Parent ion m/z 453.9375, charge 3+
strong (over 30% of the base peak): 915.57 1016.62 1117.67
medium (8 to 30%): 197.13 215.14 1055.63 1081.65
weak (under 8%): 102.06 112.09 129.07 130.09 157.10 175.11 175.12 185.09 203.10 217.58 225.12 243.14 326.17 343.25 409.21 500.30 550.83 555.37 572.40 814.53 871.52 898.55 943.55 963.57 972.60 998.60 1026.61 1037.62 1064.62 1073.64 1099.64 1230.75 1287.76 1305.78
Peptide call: EITTTEIIKRR - 0.99
Modifications: none
Calculated monoisotopic mass: 1358.7882 Da
Precursor mass error: +1.8 ppm
Matched intensity: 77%
Source protein: Nucleosome-remodeling factor subunit BPTF (BPTF, Q12830)
Residues: 1941-1951
Observed mass: 1358.791 Da
Labelled peaks: a1 102.06 | immonium R-NH3 112.09 | internal-TT-CO 175.11 | y1 175.12 | internal-TT-H2O 185.09 | internal-TT 203.10 | a2 215.14 | b2-H2O 225.12 | b2 243.14 | b3-H2O 326.17 | y5++ 343.25 | y8-NH3++ 500.30 | y9-NH3++ 550.83 | y4-NH3 555.37 | y4 572.40 | y6 814.53 | y7-NH3 898.55 | y7 915.57 | y8-H2O 998.60 | y8 1016.62 | y9-H2O 1099.64 | y9 1117.67 | y10 1230.75

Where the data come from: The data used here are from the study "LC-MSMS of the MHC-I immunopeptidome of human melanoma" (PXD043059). The sample material stems from Homo sapiens. Experimental condition: extract: MHC class I immunoprecipitated peptides. These are peptides measured without any protease digest. MS/MS acquired on orbitrap.